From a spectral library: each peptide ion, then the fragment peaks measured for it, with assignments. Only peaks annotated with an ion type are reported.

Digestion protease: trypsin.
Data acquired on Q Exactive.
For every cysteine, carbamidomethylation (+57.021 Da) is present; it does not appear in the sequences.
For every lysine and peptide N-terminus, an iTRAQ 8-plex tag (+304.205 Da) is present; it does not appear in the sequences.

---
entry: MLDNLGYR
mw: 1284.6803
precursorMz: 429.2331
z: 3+
x: [104.053, 112.087, 136.076, 158.092, 175.119, 193.097, 200.139, 201.123, 221.092, 228.134, 229.119, 230.077, 321.156, 338.182, 343.161, 378.177, 395.203, 408.254, 436.249, 491.259, 508.288, 521.337, 549.333, 605.300, 622.331, 664.359, 720.327, 737.358, 750.408, 778.407, 833.412, 850.448]
rel_int: [307, 99, 485, 221, 679, 294, 75, 22, 107, 30, 134, 113, 104, 149, 25, 122, 855, 225, 999, 20, 236, 54, 89, 129, 259, 275, 222, 221, 25, 155, 60, 45]
ann: ["imm(M)", "imm(R-17)", "imm(Y)", "y1-17", "y1", "GY-28 internal", "NL-28 internal", "LD-28 internal", "GY internal", "NL internal", "LD internal", "DN internal", "y2-17", "y2", "LDN internal", "y3-17", "y3", "a1", "b1", "y4-17", "y4", "a2", "b2", "y5-17", "y5", "b3", "y6-17", "y6", "a4", "b4", "y7-17", "y7"]
Probability correct: 0.99

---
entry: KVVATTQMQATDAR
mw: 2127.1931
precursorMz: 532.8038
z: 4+
x: [101.071, 104.053, 158.092, 175.119, 229.129, 230.112, 246.155, 260.105, 305.209, 361.183, 369.255, 418.789, 462.228, 468.323, 503.842, 545.360, 554.365, 595.886, 604.890, 644.300, 659.913, 661.323, 668.917, 669.419, 792.362]
rel_int: [229, 309, 106, 234, 47, 54, 999, 37, 51, 96, 583, 758, 145, 583, 403, 203, 188, 249, 41, 196, 58, 210, 103, 118, 182]
ann: ["imm(Q)", "imm(M)", "y1-17", "y1", "y2-17", "TQ internal", "y2", "QM internal", "whole tag", "y3", "b1^2", "b2^2", "y4", "b3^2", "b4^2", "b5-18^2", "b5^2", "b6-18^2", "b6^2", "y6-17", "b7-18^2", "y6", "b7^2", "b7^2 isotope", "y7"]
Probability correct: 0.99

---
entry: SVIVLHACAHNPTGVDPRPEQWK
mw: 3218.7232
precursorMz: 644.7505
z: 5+
x: [110.071, 157.096, 159.091, 171.112, 181.108, 199.107, 209.102, 212.102, 251.149, 252.108, 254.160, 392.239, 440.170, 451.312, 463.310, 464.925, 470.223, 473.300, 477.302, 491.307, 502.942, 512.829, 592.835, 604.390, 614.342, 622.852, 628.357, 696.883, 703.457, 753.905, 758.405, 758.908, 816.543, 857.454, 922.494, 991.550, 1244.695]
rel_int: [577, 25, 223, 45, 33, 35, 30, 16, 15, 33, 77, 105, 42, 219, 40, 31, 72, 46, 72, 215, 59, 45, 91, 289, 37, 999, 57, 29, 199, 57, 41, 46, 111, 51, 24, 52, 49]
ann: ["imm(H)", "GV internal", "imm(W)", "PT-28 internal", "HA-28 internal", "PT internal", "HA internal", "NP internal", "LH internal", "HN internal", "PR internal", "b1", "HACA internal", "y1", "a2", "b10^3", "PTGVD internal", "b2-18", "b6^2", "b2", "b11^3", "b7^2", "b8^2", "b3", "y7-17^2", "y7^2", "b9^2", "b10^2", "b4", "b11^2", "y10^2", "y10^2 isotope", "b5", "y12^2", "b15-17^2", "y5", "y7"]
Probability correct: 0.99

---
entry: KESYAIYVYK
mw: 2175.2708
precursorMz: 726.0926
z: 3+
x: [136.075, 305.207, 369.255, 433.775, 451.314, 468.284, 477.291, 549.815, 558.824, 594.341, 614.376, 650.882, 713.447, 732.415, 781.943, 876.513, 1187.680, 1310.720]
rel_int: [392, 176, 121, 149, 310, 111, 183, 95, 312, 999, 382, 341, 200, 247, 49, 163, 93, 36]
ann: ["imm(Y)", "whole tag", "b1^2", "b2^2", "y1", "b3-18^2", "b3^2", "b4-18^2", "b4^2", "b5^2", "y2", "b6^2", "y3", "b7^2", "b8^2", "y4", "b5", "y8"]
Probability correct: 0.99

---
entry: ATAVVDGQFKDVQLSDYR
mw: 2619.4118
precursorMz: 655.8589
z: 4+
x: [101.071, 136.076, 158.093, 173.056, 173.092, 175.119, 215.102, 228.134, 305.208, 321.154, 338.182, 376.245, 459.281, 477.293, 530.320, 540.237, 548.329, 647.398, 653.322, 746.465, 781.378, 880.457, 937.978, 987.496, 995.484]
rel_int: [215, 313, 60, 55, 60, 500, 100, 67, 94, 68, 999, 287, 358, 279, 180, 73, 875, 674, 109, 62, 209, 291, 65, 72, 86]
ann: ["imm(Q)", "imm(Y)", "y1-17", "DG internal", "TA internal", "y1", "VD internal", "VQ internal", "whole tag", "y2-17", "y2", "b1", "b2-18", "b2", "b3-18", "y4", "b3", "b4", "y5", "b5", "y6", "y7", "y13^2", "y14^2", "y8"]
Probability correct: 0.99

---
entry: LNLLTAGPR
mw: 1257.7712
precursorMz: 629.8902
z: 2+
x: [112.087, 158.092, 175.119, 255.145, 312.166, 329.189, 390.295, 418.290, 501.279, 532.333, 614.360, 621.374, 645.413, 727.445, 758.491, 841.484, 859.548, 987.605]
rel_int: [71, 106, 245, 330, 401, 90, 86, 409, 263, 300, 289, 131, 235, 252, 84, 999, 80, 102]
ann: ["imm(R-17)", "y1-17", "y1", "y2-17", "y3-17", "y3", "a1", "b1", "y5", "b2", "y6", "parent-17^2", "b3", "y7", "b4", "y8", "b5", "b7"]
Probability correct: 0.99